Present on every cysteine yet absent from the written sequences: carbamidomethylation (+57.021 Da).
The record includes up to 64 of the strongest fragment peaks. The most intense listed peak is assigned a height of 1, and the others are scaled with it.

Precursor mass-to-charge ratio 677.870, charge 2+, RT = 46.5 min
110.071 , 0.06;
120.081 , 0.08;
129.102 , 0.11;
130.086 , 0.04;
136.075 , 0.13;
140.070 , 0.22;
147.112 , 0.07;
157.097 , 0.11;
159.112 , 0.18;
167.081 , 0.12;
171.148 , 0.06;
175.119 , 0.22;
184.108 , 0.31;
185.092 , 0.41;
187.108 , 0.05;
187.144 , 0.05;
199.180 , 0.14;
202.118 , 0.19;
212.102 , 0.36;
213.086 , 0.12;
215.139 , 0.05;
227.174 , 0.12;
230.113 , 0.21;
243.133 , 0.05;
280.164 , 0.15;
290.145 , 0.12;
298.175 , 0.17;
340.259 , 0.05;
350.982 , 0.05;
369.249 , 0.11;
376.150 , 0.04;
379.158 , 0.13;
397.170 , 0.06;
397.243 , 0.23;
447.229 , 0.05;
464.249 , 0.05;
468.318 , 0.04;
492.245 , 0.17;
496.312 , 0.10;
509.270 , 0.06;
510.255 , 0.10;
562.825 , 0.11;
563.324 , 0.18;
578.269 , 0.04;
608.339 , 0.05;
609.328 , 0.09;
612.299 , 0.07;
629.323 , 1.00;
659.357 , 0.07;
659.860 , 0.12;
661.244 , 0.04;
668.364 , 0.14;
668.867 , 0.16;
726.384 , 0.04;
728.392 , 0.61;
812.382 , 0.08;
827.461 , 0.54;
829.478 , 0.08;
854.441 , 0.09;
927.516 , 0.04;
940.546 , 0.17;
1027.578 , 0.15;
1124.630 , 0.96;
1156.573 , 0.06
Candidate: ETPSLVVPLEDR - very likely
Modifications: none
Molecular formula: C59H99N15O21
Theoretical neutral mass: 1353.7140 Da
Bond coverage: 8 of 11
Neutral mass: 1353.725 Da
Ion assignments:
157.10: internal PS-CO
167.08: internal PS-H2O
175.12: y1
185.09: internal PS
213.09: b2-H2O
215.14: internal LE-CO
243.13: internal LE
280.16: internal PSL-H2O
290.15: y2
298.18: internal PSL
397.17: b4-H2O
397.24: internal PSLV
496.31: internal PSLVV
510.26: b5-H2O
609.33: b6-H2O
612.30: y5-NH3
629.32: y5
728.39: y6
827.46: y7
940.55: y8
1027.58: y9
1124.63: y10

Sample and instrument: Source organism: Homo sapiens. Method used for fragmentation: HCD.